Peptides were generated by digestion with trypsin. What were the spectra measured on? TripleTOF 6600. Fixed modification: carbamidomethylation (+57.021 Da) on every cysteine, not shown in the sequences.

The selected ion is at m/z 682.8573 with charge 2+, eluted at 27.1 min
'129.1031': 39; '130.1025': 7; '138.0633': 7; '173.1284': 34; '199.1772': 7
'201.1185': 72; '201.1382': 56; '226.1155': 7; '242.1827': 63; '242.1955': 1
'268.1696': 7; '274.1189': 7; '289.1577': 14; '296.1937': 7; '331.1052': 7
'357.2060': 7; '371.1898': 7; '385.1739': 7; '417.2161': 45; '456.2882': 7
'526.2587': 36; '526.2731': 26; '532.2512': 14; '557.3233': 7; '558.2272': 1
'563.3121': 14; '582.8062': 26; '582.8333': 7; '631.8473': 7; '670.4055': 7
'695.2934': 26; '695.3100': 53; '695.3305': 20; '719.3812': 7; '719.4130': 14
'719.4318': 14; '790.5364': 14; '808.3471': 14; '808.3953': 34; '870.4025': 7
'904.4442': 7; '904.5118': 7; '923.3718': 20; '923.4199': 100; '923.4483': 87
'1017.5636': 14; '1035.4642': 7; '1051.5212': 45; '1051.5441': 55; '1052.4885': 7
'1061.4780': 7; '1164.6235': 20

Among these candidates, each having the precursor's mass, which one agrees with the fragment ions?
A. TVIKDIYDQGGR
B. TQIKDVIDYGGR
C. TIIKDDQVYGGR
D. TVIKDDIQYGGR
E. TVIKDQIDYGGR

TVIKDIYDQGGR, choice A.

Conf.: 0.90
What each peak is: a2 at 173.1284 | b2 at 201.1185 | int IK at 242.1827 | y3 at 289.1577 | b3-H2O at 296.1937 | y4 at 417.2161 | y9 2+ at 526.2587 | y5 at 532.2512 | b5 at 557.3233 | y10 2+ at 582.8062 | b6 at 670.4055 | y6 at 695.3100 | y7 at 808.3953 | y8 at 923.4199 | y9 at 1051.5212 | y10 at 1164.6235